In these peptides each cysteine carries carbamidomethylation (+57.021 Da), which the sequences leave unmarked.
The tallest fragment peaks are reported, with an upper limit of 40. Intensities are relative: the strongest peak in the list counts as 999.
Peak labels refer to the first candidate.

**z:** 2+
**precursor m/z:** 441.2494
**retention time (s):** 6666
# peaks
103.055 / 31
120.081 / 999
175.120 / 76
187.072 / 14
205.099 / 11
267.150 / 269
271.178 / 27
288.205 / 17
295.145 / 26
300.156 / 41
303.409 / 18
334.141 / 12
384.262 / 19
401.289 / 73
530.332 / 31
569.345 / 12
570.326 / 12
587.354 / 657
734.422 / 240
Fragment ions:
- y1+, 175.120
- y2+, 288.205
- y3+, 401.289
- y4+, 530.332
- y5+, 587.354
- y6+, 734.422
- b2+, 295.145
- y2-NH3+, 271.178
- y3-NH3+, 384.262
- y5-H2O+, 569.345
- y5-NH3+, 570.326
- a2+, 267.150
- internal GE, 187.072
- internal FG, 205.099
- internal GEL, 300.156
- internal FGE, 334.141
- imm(F), 120.081
Suggested sequence: FFGELLR [very high]
PTMs: none | Precursor error: +4.0 ppm | Cleavages seen: 6 of 6 | Species: Drosophila melanogaster | Measured neutral mass: 880.484 Da | Peptide ends: one end was not made by the enzyme

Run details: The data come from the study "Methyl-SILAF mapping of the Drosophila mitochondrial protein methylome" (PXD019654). The analysed material came from Drosophila melanogaster. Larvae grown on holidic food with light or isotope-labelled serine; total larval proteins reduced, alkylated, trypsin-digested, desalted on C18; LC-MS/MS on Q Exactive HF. Proteins were proteolysed with trypsin. Note that fragmentation was by HCD.